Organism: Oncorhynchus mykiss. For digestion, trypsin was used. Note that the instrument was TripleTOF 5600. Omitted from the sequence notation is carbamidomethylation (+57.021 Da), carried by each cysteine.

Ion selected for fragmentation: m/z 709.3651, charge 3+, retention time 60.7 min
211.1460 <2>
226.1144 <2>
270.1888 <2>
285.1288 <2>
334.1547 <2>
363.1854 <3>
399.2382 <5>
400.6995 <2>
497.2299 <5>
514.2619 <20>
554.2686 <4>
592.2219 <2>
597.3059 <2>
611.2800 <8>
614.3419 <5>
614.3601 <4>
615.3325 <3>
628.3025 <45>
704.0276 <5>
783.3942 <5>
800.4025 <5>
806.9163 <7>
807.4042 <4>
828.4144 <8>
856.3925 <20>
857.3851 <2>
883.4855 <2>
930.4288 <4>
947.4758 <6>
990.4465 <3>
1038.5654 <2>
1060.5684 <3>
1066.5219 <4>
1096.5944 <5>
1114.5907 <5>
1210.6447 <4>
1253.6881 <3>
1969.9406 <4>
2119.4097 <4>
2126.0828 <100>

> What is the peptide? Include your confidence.
RLEDNPMPILFGEGPERR
Match confidence: secure
Runners-up: n/a

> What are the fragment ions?
211.1460 is PI internal, 270.1888 is b2, 363.1854 is b6++, 399.2382 is b3, 400.6995 is y7++, 497.2299 is b4-NH3, 514.2619 is b4, 597.3059 is y5-NH3, 611.2800 is b5-NH3, 614.3419 is y5, 628.3025 is b5, 800.4025 is y7, 806.9163 is y14++, 856.3925 is b7, 930.4288 is y8-NH3, 947.4758 is y8, 1060.5684 is y9, 1066.5219 is b9, 1253.6881 is y11-NH3, 2126.0828 is precursor

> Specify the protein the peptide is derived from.
Peptidase M20 dimerisation domain-containing protein (LOC118939547, A0A8K9UPL6), residues 295 to 312.